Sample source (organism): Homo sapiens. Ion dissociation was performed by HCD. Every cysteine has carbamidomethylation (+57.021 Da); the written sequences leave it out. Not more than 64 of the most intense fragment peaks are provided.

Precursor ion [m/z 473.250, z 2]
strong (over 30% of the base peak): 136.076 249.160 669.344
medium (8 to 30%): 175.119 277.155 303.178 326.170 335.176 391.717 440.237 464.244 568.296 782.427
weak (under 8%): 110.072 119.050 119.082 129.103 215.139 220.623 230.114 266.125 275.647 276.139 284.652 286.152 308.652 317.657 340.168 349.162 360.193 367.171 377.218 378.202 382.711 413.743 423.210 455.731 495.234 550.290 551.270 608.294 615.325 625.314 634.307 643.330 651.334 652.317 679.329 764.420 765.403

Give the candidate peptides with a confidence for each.
YLTQHQR (99%)

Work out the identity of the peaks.
175.119 y1; 303.178 y2; 440.237 y3; 568.296 y4; 284.652 y4(2+); 669.344 y5; 335.176 y5(2+); 782.427 y6; 391.717 y6(2+); 277.155 b2; 378.202 b3; 286.152 y2-NH3; 423.210 y3-NH3; 551.270 y4-NH3; 276.139 y4-NH3(2+); 651.334 y5-H2O; 652.317 y5-NH3; 326.170 y5-H2O(2+); 764.420 y6-H2O; 765.403 y6-NH3; 382.711 y6-H2O(2+); 360.193 b3-H2O; 625.314 b5-H2O; 249.160 a2; 464.244 p-H2O(2+); 215.139 LT internal; 230.114 TQ internal; 266.125 QH internal; 349.162 TQH-H2O internal; 367.171 TQH internal; 495.234 TQHQ internal; 110.072 immonium H; 136.076 immonium Y

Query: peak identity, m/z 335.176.
m/z 335.176 is y5(2+): the last 5 residues (TQHQR), charge 2+.